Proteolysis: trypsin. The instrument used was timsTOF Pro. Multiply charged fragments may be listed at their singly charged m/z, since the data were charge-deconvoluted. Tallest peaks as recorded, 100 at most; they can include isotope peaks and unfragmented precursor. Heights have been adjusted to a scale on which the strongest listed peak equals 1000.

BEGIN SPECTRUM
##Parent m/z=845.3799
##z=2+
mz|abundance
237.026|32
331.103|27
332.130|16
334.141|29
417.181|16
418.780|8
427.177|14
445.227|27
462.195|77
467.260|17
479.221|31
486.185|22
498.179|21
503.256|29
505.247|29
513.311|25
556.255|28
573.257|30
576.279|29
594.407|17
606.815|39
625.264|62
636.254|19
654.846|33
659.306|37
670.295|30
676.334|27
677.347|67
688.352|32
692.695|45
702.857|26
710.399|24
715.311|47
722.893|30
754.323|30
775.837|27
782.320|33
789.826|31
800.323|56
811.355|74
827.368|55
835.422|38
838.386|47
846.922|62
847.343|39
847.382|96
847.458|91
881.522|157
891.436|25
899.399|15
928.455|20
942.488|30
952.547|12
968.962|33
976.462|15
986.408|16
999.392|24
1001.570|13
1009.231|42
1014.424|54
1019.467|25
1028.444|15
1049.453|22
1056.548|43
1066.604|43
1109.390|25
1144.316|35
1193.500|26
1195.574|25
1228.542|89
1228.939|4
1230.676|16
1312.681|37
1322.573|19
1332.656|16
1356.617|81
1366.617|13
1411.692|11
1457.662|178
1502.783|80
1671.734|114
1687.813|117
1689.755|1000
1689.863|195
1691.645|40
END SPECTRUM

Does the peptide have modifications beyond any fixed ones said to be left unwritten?
Yes, hydroxyisobutyrylation on K5 and oxidation on M10.

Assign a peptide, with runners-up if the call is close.
TMTQK[hydroxyisobutyryl]DVEDM[Oxidation]FSR
Confidence: 90%

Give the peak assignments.
- b3, 334.141
- b4, 462.195
- y4, 556.255
- b5-NH3, 659.306
- y10-NH3++, 670.295
- b5, 676.334
- y6-H2O, 782.320
- y6, 800.323
- y7, 899.399
- y8, 1014.424
- b8, 1019.467
- y9, 1228.542
- y10, 1356.617
- y11, 1457.662
- precursor, 1689.755

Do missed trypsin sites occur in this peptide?
Missed sites: 0.